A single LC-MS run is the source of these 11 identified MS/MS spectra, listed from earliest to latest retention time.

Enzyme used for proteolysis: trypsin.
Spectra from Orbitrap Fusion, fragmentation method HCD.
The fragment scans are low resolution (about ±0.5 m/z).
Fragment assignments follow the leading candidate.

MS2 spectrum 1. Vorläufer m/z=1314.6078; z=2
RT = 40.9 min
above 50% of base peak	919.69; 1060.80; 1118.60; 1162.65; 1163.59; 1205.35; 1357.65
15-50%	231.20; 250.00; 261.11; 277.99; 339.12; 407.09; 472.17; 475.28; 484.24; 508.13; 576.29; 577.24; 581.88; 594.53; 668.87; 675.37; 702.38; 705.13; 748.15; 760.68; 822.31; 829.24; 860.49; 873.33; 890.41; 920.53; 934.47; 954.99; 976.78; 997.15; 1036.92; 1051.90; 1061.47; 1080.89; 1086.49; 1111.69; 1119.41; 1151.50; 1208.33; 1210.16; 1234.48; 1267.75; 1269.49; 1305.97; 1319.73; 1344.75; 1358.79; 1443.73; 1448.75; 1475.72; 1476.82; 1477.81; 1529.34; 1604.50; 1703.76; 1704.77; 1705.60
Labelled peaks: y4 475.28; y5 +T 576.29; y6 +V 675.37; y7 +F 822.31; y17++ 919.69; y18++ +A 954.99; y20++ +PD 1061.47; y21++ +T 1111.69; b2 +NY 277.99; b3 +E 407.09; b4 +T 508.13; b8 890.41; b2-NH3 261.11; b6-H2O 702.38; b8-NH3 873.33; a2 250.00; prec-H2O++ 1305.97
Top candidate: NYETPDAVEASQKGSNDFVTNVDK
Conf.: 99%
Observed mass: 2627.201 Da
Order not fixed by the main ion series: N1-Y2, P5-D6, E9-D17, N21-K24

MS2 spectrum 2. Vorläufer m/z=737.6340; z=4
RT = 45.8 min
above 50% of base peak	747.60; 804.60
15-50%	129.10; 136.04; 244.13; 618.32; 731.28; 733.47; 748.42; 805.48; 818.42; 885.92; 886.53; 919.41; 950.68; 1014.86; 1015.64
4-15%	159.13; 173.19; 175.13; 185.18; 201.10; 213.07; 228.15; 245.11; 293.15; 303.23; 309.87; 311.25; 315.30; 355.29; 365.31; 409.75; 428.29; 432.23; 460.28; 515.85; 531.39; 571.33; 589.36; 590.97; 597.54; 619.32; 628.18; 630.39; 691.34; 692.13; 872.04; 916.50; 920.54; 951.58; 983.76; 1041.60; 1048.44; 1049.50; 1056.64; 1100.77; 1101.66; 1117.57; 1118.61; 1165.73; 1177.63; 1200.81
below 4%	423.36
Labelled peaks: y1 +R 175.13; y2 +K 303.23; y3 +E 432.23; y4 +V 531.39; y5 +S 618.32; y5++ 309.87; y7 +AE 818.42; y7++ 409.75; y8++ +T 460.28; y9 +E 1048.44; y10 +E 1177.63; y10++ 589.36; b2 +AI 185.18; b7++ 428.29; b13++ 691.34; b15++ +LL 804.60; b16++ +Y 885.92; b17++ +E 950.68; b18++ +E 1014.86; b21++ +TAE 1165.73; b19-H2O++ 1056.64; b14++ or y6 747.60; y8 or y16++ 919.41; prec-H2O++++ 733.47; imm Y 136.04; y5 M+1 619.32; y9 M+1 1049.50
Top candidate: AITEQRRPASEAALLYEETAESVEKR
Conf.: 99%
Observed mass: 2946.507 Da
Order not fixed by the main ion series: A1-I2, T3-R7, P8-A13, A20-E21

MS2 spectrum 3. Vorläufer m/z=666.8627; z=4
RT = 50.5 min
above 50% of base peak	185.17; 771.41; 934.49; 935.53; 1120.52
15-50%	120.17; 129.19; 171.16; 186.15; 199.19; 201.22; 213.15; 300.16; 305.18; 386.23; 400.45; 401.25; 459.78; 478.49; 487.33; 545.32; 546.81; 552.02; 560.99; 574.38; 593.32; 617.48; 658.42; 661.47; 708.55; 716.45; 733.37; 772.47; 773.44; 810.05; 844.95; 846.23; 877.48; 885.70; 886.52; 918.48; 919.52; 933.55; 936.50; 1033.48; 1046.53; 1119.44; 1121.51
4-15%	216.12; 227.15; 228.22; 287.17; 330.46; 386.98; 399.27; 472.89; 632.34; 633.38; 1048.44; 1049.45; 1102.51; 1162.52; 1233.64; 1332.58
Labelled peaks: y4 545.32; y6 +PE 771.41; y6++ 386.23; y7 +F 918.48; y7++ 459.78; y8 +Q 1046.53; y12++ 716.45; y16++ 933.55; b2 +LL 227.15; b7++ 400.45; b9++ +SS 487.33; b10 +F 1120.52; b10++ 560.99; b11 +L 1233.64; b11++ 617.48; b15++ 810.05; y3-NH3 399.27; b10-H2O 1102.51; b13-H2O++ 708.55; a2 199.19; y11 or b12 1332.58; imm F 120.17; y6 M+1 772.47; y7 M+1 919.52; b10 M+1 1121.51
Top candidate: LLHQHGISSFLVTNAQFPEEIRK
Conf.: 99%
Protein's organism: Mus musculus
Observed mass: 2663.422 Da
Order not fixed by the main ion series: H3-I7, V12-A15, P18-E19, E20-K23

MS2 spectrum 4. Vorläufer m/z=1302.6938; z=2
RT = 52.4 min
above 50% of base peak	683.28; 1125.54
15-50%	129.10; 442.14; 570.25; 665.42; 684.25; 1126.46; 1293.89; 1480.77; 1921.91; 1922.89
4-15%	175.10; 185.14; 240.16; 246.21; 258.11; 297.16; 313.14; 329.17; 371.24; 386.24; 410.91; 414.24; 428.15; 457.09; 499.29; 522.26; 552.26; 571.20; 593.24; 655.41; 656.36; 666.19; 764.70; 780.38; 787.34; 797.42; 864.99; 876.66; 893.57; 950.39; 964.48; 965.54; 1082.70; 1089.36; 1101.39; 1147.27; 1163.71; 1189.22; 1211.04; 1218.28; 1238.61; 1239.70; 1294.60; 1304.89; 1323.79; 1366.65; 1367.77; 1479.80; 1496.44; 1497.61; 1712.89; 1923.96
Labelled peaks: y1 +R 175.10; y2 +A 246.21; y4 +FE 522.26; y5 +A 593.24; y7 +GH 787.34; y10 +PLQ 1125.54; y11 +I 1238.61; y12 +E 1367.77; y17 1921.91; y22++ 1211.04; b2 +IA 185.14; b4 +AG 313.14; b5 +E 442.14; b6 +K 570.25; b7 +I 683.28; b8 +P 780.38; b9 +L 893.57; b13 1366.65; b14 +I 1479.80; b6-H2O 552.26; b7-H2O 665.42; a5 414.24; a7 655.41; prec-H2O++ 1293.89; prec-NH3++ 1294.60; b6 M+1 571.20; b7 M+1 684.25; y10 M+1 1126.46; y11 M+1 1239.70
Top candidate: IAAGEKIPLSQEEIPLQGHAFEAR
Conf.: 99%
Protein's organism: Mus musculus
Observed mass: 2603.373 Da
Order not fixed by the main ion series: I1-A2, A3-G4, S10-E12, P15-Q17, G18-H19, F21-E22

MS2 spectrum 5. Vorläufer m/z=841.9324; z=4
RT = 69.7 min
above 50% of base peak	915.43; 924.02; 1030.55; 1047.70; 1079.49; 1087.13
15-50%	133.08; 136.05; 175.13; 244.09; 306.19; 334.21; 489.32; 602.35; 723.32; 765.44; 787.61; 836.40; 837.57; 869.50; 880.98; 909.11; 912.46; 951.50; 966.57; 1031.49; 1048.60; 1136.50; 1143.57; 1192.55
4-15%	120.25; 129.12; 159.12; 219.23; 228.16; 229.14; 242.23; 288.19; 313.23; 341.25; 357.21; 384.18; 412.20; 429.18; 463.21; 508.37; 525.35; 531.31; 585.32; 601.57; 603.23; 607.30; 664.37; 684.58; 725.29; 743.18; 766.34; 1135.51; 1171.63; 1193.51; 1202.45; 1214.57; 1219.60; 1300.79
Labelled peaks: y1 +R 175.13; y2 +L 288.19; y4 +NS 489.32; y5 +L 602.35; y6 +Y 765.44; y7 +A 836.40; y8 +D 951.50; y9 +Q 1079.49; y10 +L 1192.55; b5 508.37; b6 +V 607.30; b7 +G 664.37; b14++ 723.32; b15++ +Q 787.61; b17++ +NE 909.11; b18++ +D 966.57; b19++ +Q 1030.55; b20++ +L 1087.13; b20+++ 725.29; b21++ +L 1143.57; b24++ +QDA 1300.79; y3-H2O 357.21; y5-NH3 585.32; a3 242.23; imm Y 136.05; imm W 159.12; y5 M+1 603.23; y6 M+1 766.34; y10 M+1 1193.51
Top candidate: AVVHTVGPVWRGGEQNEDQLLQDAYLNSLR
Conf.: 99%
Observed mass: 3363.700 Da
Order not fixed by the main ion series: A1-T5, P8-E14, N16-E17, N27-S28

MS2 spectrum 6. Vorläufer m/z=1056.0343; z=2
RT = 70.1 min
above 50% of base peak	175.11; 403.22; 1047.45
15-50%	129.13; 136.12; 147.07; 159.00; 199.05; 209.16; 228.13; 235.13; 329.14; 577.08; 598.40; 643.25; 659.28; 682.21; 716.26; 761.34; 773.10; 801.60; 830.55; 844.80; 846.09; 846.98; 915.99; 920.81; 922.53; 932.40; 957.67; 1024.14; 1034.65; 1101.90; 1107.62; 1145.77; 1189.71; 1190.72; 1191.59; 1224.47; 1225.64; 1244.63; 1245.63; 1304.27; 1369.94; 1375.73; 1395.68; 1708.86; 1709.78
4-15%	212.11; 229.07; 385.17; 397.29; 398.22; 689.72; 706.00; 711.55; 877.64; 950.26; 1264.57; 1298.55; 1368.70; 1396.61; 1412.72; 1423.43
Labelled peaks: y1 +R 175.11; y3 +VE 403.22; y6 +PTD 716.26; y10 1191.59; y14++ 846.09; b2 +YA 235.13; b12 1395.68; b15 +PTD 1708.86; y3-H2O 385.17; b6-NH3 659.28; b11-NH3 1264.57; prec-H2O++ 1047.45; b12 M+1 1396.61; b15 M+1 1709.78
Top candidate: YAGERVMLLFTNPTDVER
Conf.: 99%
Observed mass: 2110.054 Da
Order not fixed by the main ion series: Y1-A2, G3-E4, R5-L8, L9-N12, P13-D15, V16-E17

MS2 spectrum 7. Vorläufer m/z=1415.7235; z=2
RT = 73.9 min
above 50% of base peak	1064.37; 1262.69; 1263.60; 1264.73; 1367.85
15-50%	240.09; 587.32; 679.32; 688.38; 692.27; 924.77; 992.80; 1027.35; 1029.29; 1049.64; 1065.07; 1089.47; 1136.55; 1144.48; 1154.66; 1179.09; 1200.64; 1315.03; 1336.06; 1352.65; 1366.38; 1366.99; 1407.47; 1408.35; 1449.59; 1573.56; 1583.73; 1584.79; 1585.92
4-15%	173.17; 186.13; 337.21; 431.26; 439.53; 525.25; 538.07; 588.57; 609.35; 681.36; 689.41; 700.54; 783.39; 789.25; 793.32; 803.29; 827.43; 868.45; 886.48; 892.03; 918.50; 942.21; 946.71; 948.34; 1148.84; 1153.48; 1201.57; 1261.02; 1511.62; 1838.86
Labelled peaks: y4 431.26; y6 +GV 587.32; y7 +T 688.38; b6 793.32; b9 +TLE 1136.55; b21++ 1200.64; y2-H2O 186.13; y7 M+1 689.41
Top candidate: RHEAWITLEKAYEDAETVTGVINGK
Conf.: 90%
Observed mass: 2829.432 Da
Order not fixed by the main ion series: R1-I6, T7-E9, K10-V18, G20-V21, I22-K25

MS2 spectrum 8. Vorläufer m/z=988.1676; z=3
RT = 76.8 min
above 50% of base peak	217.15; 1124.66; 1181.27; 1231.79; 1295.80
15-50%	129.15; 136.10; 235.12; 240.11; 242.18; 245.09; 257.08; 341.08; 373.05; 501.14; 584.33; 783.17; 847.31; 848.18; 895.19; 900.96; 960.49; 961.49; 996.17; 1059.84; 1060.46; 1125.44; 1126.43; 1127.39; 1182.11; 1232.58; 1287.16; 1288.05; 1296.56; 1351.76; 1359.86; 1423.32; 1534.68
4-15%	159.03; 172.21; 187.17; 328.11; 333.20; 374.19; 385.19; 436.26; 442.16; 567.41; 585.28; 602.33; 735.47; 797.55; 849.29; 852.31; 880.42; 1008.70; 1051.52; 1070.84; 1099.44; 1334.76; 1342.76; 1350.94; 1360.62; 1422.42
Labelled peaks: y7 880.42; y13++ 783.17; y14++ +E 847.31; y16++ +LL 960.49; y17++ +A 996.17; y18++ +Q 1060.46; y19++ +E 1124.66; y20++ +I 1181.27; y21++ +T 1231.79; y22++ +Q 1295.80; y23++ +Q 1359.86; b2 +ML 245.09; b3 +Q 373.05; b4 +Q 501.14; b5 +T 602.33; b22+++ 852.31; b23++ +N 1334.76; y15-H2O++ 895.19; b5-H2O 584.33; a2 217.15; b3 M+1 374.19
Top candidate: MLQQTIEQALLEQGRITEKTNQNFE
Conf.: 99%
Observed mass: 2961.481 Da
Order not fixed by the main ion series: M1-L2, Q13-E18, K19-Q22, F24-E25

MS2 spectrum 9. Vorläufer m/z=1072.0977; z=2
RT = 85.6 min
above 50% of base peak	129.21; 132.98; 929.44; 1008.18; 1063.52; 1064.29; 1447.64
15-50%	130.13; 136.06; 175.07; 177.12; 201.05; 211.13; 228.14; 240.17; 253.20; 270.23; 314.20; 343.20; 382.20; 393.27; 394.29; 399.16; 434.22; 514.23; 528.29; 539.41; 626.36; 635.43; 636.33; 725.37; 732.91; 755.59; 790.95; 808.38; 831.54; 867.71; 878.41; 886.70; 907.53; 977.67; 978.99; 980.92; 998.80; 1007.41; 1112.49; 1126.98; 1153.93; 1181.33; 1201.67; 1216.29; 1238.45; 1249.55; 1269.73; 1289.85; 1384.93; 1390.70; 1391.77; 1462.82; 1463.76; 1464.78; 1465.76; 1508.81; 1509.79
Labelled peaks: y5 635.43; y11 1289.85; y12 +T 1390.70; b2 +LR 270.23; b3 +E 399.16; b13 1508.81; b17++ 998.80; y3-NH3 434.22; b2-NH3 253.20; b3-NH3 382.20; b11-NH3 1249.55; a6 725.37; prec-H2O++ 1063.52; y12 M+1 1391.77
Top candidate: LREILQTQGLNIEALFRE
Conf.: 90%
Observed mass: 2142.181 Da
Order not fixed by the main ion series: L1-R2, I4-Q6, Q8-E13, A14-R17

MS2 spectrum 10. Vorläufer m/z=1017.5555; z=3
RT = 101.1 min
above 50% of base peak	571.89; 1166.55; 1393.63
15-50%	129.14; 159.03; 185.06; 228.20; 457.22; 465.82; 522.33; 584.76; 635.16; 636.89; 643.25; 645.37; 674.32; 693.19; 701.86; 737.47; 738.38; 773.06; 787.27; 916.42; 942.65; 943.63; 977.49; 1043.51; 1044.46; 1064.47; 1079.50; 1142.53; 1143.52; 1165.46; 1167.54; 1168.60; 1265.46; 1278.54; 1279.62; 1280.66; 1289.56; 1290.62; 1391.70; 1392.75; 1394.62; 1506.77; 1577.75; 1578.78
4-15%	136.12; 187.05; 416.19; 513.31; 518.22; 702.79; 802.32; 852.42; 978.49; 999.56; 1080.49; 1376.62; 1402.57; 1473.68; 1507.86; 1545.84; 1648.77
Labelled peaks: y6 674.32; y7 +L 787.27; y8 +E 916.42; y9 +Y 1079.50; y10 +S 1166.55; y11 +I 1279.62; y12 +N 1393.63; y13 +L 1506.77; y14 +A 1577.75; y15 +A 1648.77; b7 802.32; b8++ +Q 465.82; b9 +L 1043.51; b9++ 522.33; b10 +V 1142.53; b10++ 571.89; b11 +F 1289.56; b11++ 645.37; b12 +I 1402.57; b12++ 701.86; b13 +A 1473.68; b13++ 737.47; b14++ +A 773.06; y4-H2O 457.22; y12-NH3 1376.62; b18-H2O++ 977.49; imm Y 136.12; b9 M+1 1044.46; y9 M+1 1080.49; b10 M+1 1143.52; y10 M+1 1167.54; y11 M+1 1280.66; b11 M+1 1290.62; y12 M+1 1394.62; y13 M+1 1507.86; y14 M+1 1578.78
Top candidate: TRVTNTEQLVFIAALNISYELAQEKAK
Conf.: 99%
Observed mass: 3049.645 Da
Order not fixed by the main ion series: T1-E7, A22-K27

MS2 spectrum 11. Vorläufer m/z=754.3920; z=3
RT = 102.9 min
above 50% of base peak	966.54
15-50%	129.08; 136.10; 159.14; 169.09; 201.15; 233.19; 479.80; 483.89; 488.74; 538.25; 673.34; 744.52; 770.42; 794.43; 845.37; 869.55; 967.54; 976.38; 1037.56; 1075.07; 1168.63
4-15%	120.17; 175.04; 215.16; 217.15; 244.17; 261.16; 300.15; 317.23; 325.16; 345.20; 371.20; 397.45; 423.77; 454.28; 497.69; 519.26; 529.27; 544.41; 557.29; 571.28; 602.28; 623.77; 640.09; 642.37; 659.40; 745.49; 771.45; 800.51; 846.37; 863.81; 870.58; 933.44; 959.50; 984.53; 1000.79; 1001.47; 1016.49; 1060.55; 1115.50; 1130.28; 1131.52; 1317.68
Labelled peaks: y1 +R 175.04; y3 +GL 345.20; y5 +LL 571.28; y6 +A 642.37; y8 +GA 770.42; y9 +V 869.55; y10 +P 966.54; y10++ 483.89; y11 +A 1037.56; y11++ 519.26; y12 +M 1168.63; b8++ 454.28; b9-H2O 976.38; y8 M+1 771.45; y9 M+1 870.58; y10 M+1 967.54
Top candidate: M[Oxidation]TDSNTQLSVMAPVGAALLGLR
Conf.: 85%
Observed mass: 2260.154 Da
Order not fixed by the main ion series: M1-L8, S9-V10, G15-A16, G20-L21